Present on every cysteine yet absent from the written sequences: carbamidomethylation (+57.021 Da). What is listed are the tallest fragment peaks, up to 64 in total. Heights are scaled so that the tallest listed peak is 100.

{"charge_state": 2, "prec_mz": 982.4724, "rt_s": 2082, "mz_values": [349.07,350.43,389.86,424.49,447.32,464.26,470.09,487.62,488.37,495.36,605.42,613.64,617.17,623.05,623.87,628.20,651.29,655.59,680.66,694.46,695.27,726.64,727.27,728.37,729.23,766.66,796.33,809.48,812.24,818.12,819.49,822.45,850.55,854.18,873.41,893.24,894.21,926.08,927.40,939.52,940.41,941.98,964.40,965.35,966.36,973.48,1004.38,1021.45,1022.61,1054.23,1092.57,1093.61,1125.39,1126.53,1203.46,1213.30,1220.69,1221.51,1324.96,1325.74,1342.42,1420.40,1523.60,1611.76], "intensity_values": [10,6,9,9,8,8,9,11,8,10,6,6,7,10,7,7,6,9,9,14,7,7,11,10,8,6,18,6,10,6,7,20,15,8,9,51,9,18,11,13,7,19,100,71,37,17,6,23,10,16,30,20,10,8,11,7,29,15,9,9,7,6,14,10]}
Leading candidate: QSAEEQAQAQAQAQAAAEK[+6.0201] [almost certain, 99%]
Mods: a heavy SILAC label on K19 | Chemical formula: C72[13C]6H128N26O33 | Intensity explained: 38% | Protein's organism: Mus musculus | Precursor neutral mass: 1962.930 Da
Ion assignments:
| m/z | ion |
|---|---|
| 424.49 | y4 |
| 447.32 | y9²⁺ |
| 495.36 | y5 |
| 605.42 | y6-H2O |
| 694.46 | y7 |
| 695.27 | y7+i |
| 727.27 | b7-NH3 |
| 822.45 | y8 |
| 854.18 | b8-H2O |
| 893.24 | y9 |
| 894.21 | y9+i |
| 973.48 | precursor-H2O²⁺ |
| 1004.38 | y10-NH3 |
| 1021.45 | y10 |
| 1022.61 | y10+i |
| 1092.57 | y11 |
| 1093.61 | y11+i |
| 1125.39 | b11-NH3 |
| 1126.53 | b11-NH3+i |
| 1220.69 | y12 |
| 1221.51 | y12+i |
| 1523.60 | b15-NH3 |
| 1611.76 | b16 |

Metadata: Sample species: Mus musculus. The digestion used trypsin. Tandem mass spectra were obtained on LTQ Orbitrap. Fragment masses are of low resolution, good to about 0.5 m/z.